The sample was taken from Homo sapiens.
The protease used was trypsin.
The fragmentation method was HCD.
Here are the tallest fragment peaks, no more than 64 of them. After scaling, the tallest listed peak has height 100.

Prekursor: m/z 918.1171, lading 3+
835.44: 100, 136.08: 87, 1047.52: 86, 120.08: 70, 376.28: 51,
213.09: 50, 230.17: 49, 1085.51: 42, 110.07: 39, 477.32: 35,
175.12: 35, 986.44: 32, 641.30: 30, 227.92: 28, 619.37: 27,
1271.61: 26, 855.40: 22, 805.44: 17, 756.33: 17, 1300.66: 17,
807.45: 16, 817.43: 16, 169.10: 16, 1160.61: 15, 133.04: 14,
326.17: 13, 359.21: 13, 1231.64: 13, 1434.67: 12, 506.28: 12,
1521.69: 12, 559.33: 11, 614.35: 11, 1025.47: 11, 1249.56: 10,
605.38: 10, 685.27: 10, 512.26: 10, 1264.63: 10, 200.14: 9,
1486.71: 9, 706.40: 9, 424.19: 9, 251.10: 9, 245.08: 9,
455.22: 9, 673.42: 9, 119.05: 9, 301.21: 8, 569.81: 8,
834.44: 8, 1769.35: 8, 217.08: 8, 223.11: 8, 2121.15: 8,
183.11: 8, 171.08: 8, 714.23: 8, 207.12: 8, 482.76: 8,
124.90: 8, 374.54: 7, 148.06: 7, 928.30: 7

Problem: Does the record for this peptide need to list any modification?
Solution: Yes, the peptide bears a TMT 6/10/11-plex tag on the N-terminus.

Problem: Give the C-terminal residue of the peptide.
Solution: Arginine, i.e. R.

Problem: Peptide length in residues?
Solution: The peptide is 22 residues long.

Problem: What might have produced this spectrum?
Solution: (+229.16)-EFLSEPDLASYSVVMVDEAHER - 99%

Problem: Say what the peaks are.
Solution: {"imm. H": 110.07, "imm. F": 120.08, "imm. Y": 136.08, "y1": 175.12, "internal PD": 213.09, "internal SE": 217.08, "internal SY-CO": 223.11, "tag ion": 230.17, "internal DE": 245.08, "internal SY": 251.10, "internal PDL": 326.17, "b1": 359.21, "y3-NH3": 424.19, "internal EPDL": 455.22, "b2": 506.28, "y4": 512.26, "b3": 619.37, "y5": 641.30, "b4": 706.40, "y6": 756.33, "a5": 807.45, "b5-H2O": 817.43, "b5": 835.44, "y7": 855.40, "y8": 986.44, "b7": 1047.52, "y9": 1085.51, "b8": 1160.61, "b9": 1231.64, "y11": 1271.61, "b10-H2O": 1300.66, "y12": 1434.67, "y13": 1521.69}